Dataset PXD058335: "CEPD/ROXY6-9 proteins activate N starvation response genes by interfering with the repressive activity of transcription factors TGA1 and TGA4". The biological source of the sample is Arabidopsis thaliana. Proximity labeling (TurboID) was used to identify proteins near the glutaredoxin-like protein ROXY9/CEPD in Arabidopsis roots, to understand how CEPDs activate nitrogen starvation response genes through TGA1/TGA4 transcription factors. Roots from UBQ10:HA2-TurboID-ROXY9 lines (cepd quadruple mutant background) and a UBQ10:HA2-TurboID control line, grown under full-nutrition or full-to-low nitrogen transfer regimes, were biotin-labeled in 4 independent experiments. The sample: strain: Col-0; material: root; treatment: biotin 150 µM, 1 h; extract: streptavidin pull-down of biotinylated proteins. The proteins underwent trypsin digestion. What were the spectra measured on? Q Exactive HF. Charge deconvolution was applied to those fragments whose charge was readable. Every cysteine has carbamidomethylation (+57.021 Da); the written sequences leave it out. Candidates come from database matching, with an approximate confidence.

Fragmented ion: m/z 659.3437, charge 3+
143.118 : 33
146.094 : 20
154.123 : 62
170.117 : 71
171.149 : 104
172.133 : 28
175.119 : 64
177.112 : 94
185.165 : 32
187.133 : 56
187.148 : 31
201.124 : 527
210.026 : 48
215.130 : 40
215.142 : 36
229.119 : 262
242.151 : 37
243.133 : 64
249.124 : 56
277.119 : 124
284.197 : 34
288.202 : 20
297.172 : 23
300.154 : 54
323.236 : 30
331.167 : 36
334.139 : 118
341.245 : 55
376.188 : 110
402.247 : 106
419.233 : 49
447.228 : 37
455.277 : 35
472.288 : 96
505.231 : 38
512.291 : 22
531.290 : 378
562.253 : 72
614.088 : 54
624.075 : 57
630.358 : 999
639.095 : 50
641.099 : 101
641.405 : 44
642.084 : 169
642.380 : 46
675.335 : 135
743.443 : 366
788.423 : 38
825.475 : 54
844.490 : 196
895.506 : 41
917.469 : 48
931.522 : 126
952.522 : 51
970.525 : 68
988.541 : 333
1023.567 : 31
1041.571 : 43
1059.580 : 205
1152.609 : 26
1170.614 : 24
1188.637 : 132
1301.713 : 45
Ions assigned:
175.12  y1
201.12  a2
215.14  internal TI
229.12  b2
243.13  internal LQ[Deamidated]
249.12  internal FE-CO
277.12  internal FE
284.20  internal GIL
288.20  y2
300.15  internal EGI
334.14  internal FEG
376.19  b3
402.25  y3
447.23  internal LFEG
505.23  b4
531.29  y4
562.25  b5
630.36  y5
675.34  b6
743.44  y6
788.42  b7
844.49  y7
917.47  b8
931.52  y8
970.53  y9-H2O
988.54  y9
1041.57  y10-H2O
1059.58  y10
1170.61  y11-H2O
1301.71  y12
What it could be:
1. DLFEGILQ[Deamidated]AGSTIVENLR (confident, 99%)
Elemental formula: C87H142N22O30
Calculated mass: 1975.0262 Da
Error: -8.6 ppm
Matched intensity: 72%
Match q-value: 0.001
Observed mass: 1975.009 Da